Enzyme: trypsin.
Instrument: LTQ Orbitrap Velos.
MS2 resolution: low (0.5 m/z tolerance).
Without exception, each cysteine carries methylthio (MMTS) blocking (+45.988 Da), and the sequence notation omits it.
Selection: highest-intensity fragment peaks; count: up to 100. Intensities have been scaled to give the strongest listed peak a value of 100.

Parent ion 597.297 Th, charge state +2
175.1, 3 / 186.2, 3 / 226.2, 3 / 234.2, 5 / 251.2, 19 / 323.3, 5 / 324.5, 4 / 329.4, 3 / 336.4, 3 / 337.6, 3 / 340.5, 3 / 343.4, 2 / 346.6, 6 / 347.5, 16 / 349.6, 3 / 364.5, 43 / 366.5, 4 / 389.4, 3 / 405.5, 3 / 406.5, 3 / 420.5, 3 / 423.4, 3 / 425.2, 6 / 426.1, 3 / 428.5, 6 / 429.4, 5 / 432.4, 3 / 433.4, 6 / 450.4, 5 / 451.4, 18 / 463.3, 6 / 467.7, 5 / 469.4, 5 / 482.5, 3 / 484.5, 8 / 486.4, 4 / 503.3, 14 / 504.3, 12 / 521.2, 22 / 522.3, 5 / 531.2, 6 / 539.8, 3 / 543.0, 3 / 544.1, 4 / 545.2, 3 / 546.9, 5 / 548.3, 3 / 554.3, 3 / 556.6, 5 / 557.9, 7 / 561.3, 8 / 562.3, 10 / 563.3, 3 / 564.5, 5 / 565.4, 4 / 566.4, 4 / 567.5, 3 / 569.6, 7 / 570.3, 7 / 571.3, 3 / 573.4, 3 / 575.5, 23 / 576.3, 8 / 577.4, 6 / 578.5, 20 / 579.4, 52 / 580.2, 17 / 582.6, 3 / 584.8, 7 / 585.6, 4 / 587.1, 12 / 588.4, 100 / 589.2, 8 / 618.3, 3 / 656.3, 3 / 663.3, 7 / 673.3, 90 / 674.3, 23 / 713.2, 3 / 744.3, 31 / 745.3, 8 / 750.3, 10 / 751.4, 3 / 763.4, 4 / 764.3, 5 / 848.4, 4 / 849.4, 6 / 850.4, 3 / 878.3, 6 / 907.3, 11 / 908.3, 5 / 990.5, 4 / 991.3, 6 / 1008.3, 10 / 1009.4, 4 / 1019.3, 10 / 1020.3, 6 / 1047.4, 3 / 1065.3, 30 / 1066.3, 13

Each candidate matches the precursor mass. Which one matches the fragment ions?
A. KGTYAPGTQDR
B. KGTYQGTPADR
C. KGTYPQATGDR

A = KGTYAPGTQDR. Matches (b and y ions) = 14 for A, 10 for B and 12 for C.

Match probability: 99%
Ion assignments:
175.1: y1
186.2: b2
503.3: b5-18
521.2: b5
522.3: b5+i
588.4: p-18^2
618.3: b6
673.3: y6
674.3: y6+i
744.3: y7
745.3: y7+i
907.3: y8
908.3: y8+i
1008.3: y9
1009.4: y9+i
1019.3: b10
1020.3: b10+i
1047.4: y10-18
1065.3: y10
1066.3: y10+i